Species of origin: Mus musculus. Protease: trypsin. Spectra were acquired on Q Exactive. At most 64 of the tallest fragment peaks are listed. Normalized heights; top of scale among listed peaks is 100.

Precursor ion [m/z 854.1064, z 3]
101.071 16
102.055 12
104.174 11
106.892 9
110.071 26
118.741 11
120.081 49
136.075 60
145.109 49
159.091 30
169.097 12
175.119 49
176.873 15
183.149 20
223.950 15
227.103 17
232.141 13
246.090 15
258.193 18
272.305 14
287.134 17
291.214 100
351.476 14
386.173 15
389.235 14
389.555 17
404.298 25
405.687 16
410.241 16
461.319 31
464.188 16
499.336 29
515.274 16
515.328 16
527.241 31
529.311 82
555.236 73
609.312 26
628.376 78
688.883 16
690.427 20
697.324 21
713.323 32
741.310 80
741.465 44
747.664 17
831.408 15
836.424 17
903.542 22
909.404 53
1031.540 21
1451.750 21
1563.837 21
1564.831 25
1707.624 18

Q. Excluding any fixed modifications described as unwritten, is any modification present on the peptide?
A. Affirmative: an iTRAQ 4-plex tag on the N-terminus, carbamidomethylation on C2 and an iTRAQ 4-plex tag on K19.

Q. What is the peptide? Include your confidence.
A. (itraq4)-SC(cam)YWPALQNVYMNVTQGLK(itraq4)
Conf.: very strong, 99%

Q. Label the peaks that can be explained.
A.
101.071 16 imm(Q)
102.055 12 unknown
104.174 11 unknown
106.892 9 unknown
110.071 26 unknown
118.741 11 unknown
120.081 49 unknown
136.075 60 imm(Y)
145.109 49 tag ion
159.091 30 imm(W)
169.097 12 unknown
175.119 49 unknown
176.873 15 unknown
183.149 20 unknown
223.950 15 unknown
227.103 17 unknown
232.141 13 b1
246.090 15 unknown
258.193 18 unknown
272.305 14 unknown
287.134 17 int. TQG
291.214 100 y1
351.476 14 unknown
386.173 15 unknown
389.235 14 unknown
389.555 17 unknown
404.298 25 y2
405.687 16 unknown
410.241 16 int. PALQ
461.319 31 y3
464.188 16 unknown
499.336 29 unknown
515.274 16 unknown
515.328 16 unknown
527.241 31 a3
529.311 82 unknown
555.236 73 b3
609.312 26 unknown
628.376 78 unknown
688.883 16 unknown
690.427 20 y5
697.324 21 unknown
713.323 32 a4
741.310 80 b4
741.465 44 unknown
747.664 17 unknown
831.408 15 unknown
836.424 17 unknown
903.542 22 y7
909.404 53 b6
1031.540 21 unknown
1451.750 21 unknown
1563.837 21 unknown
1564.831 25 unknown
1707.624 18 unknown

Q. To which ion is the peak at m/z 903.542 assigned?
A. Ion: y7. m/z: 903.542. Corresponds to the last 7 residues (NVTQGLK), charge 1+.

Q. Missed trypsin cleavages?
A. None.

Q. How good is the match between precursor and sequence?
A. Theory gives m/z 854.1025; the error is then +4.5 ppm.